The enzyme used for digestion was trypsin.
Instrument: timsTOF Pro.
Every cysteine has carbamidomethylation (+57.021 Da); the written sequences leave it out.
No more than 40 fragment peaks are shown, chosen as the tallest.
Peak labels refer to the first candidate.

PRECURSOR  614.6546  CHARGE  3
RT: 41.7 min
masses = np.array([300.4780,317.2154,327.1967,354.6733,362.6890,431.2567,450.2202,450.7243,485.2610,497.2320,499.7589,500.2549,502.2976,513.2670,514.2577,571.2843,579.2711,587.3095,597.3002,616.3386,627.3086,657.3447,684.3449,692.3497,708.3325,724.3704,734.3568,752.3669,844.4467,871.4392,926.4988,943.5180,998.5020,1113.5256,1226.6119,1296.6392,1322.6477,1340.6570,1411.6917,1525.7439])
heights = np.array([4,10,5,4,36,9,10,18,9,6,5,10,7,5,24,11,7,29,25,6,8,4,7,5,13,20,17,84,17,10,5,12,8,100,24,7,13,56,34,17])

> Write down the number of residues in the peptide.
16 residues long.

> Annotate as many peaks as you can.
317.22 is y3, 431.26 is y4, 502.30 is y5, 616.34 is y6, 844.45 is y8, 943.52 is y9, 514.26 is b4, 752.37 is b6, 450.22 is b7(2+), 998.50 is b8, 499.76 is b8(2+), 1113.53 is b9, 1226.61 is b10, 1340.66 is b11, 1411.69 is b12, 1525.74 is b13, 926.50 is y9-17, 497.23 is b4-17, 597.30 is b5-18, 734.36 is b6-18, 1322.65 is b11-18, 724.37 is a6

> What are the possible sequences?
{"RVEETHFVDLNANIGK": "99%"}